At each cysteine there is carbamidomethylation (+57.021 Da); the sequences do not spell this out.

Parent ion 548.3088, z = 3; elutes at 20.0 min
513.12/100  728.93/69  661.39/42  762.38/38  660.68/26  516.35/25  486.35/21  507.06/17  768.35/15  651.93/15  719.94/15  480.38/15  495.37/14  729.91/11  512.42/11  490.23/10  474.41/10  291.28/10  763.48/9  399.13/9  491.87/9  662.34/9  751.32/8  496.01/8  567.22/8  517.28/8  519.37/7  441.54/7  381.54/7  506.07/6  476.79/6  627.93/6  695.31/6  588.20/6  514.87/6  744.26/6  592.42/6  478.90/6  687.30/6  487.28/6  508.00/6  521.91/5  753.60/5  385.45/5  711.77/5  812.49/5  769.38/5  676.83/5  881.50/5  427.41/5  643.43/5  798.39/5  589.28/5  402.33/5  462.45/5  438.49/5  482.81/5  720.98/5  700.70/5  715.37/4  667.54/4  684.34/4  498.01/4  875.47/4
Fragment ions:
- 291.28: y2
- 661.39: y5
- 762.38: y6
- 875.47: y7
- 495.37: y8++
- 660.68: y11++
- 728.93: y12++
- 567.22: b5
- 768.35: b7
- 881.50: b8
- 491.87: b9++
- 676.83: b12++
- 643.43: y5-H2O
- 651.93: y11-H2O++
- 719.94: y12-H2O++
- 751.32: b7-NH3
- 486.35: y8-H2O++ or y12+++
- 662.34: y5 isotope
- 763.48: y6 isotope
Sequence: SVK[Label:13C(6)15N(2)]EDSNLTLQEK[Label:13C(6)15N(2)]K[Label:13C(6)15N(2)]
Posterior probability: 0.99
Close rivals: none in contention
Modifications: a heavy SILAC label on K3, a heavy SILAC label on K13 and a heavy SILAC label on K14; Precursor mass error: +2.8 ppm; Cleavages seen: 8 of 13; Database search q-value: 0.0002; Neutral mass: 1641.905 Da; Order not shown by the fragments: S1-V2, E4-D5, L10-E12

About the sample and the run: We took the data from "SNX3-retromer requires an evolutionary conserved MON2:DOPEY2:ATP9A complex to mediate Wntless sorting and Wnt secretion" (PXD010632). The analysed material came from Homo sapiens. SILAC-labelled (light/medium/heavy) RPE-1 cells lysed in NP40 buffer; GFP nanotrap immunoisolation; pooled beads eluted in LDS buffer; SDS-PAGE separation; LC-MS/MS on LTQ Orbitrap Velos. The sample: strain: RPE-1; material: cell lysate; extract: GFP nanotrap immunoprecipitation; silac channels: GFP (light), GFP-SNX3 (medium), GFP-SNX12 (heavy). The digestion used trypsin. How were the spectra acquired? On LTQ Orbitrap Velos, using CID. The fragment scans are low resolution (about ±0.5 m/z).